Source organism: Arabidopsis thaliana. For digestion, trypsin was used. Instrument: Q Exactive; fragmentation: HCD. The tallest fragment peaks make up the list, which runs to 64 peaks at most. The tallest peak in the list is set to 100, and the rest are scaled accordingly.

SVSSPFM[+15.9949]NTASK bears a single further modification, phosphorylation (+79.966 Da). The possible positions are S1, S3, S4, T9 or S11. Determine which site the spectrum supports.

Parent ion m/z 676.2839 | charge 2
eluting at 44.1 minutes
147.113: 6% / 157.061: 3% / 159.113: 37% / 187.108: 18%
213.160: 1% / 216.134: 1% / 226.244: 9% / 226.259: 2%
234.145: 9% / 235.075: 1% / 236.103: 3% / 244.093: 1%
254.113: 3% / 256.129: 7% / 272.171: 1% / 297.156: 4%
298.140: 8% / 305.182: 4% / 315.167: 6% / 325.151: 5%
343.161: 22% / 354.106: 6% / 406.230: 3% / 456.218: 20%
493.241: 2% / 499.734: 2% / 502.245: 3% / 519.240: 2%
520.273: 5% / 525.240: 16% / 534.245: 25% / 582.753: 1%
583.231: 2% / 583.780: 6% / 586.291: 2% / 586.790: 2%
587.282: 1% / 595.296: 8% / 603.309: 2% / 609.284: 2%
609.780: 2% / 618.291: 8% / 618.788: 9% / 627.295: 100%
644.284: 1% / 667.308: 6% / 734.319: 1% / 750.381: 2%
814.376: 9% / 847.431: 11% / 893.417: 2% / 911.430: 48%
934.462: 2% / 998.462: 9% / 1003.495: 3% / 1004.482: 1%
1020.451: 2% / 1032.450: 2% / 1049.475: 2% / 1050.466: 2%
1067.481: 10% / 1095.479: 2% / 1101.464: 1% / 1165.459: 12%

The site turns out to be S3: SVS[+79.9663]SPFM[+15.9949]NTASK. Checked against b3 at 354.106, y9^2 at 499.734 and y9 at 998.462: S3 fits, no fit for S4. Modification at S3 explains b2 at 187.108, y10^2 at 583.231 and y10 at 1165.459; modification at S1 does not. ion(s): y8^2 at 456.218, y8 at 911.430 and y9 at 998.462 | fits: S3 | does not fit: T9.

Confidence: 0.99
Labelled peaks: prec-98^2 at 627.295; y8 at 911.430; a2 at 159.113; y10-98^2 at 534.245; b4-98 at 343.161; y8^2 at 456.218; b2 at 187.108; y10 at 1165.459; y8-64 at 847.431; y10-98 at 1067.481; y2 at 234.145; y9 at 998.462; y7 at 814.376; b3-98 at 256.129; y1 at 147.113; b3 at 354.106; y6 at 667.308; y11-98^2 at 583.780; y5 at 520.273; y6-18^2 at 325.151; y3 at 305.182; y4 at 406.230; y9^2 at 499.734; b10-98 at 1020.451; y9-64 at 934.462; y10^2 at 583.231; y7-64 at 750.381; y6-64 at 603.309; y8-18 at 893.417; y2-18 at 216.134; b6-98 at 587.282; b7-98 at 734.319; y10-64 at 1101.464; prec-64^2 at 644.284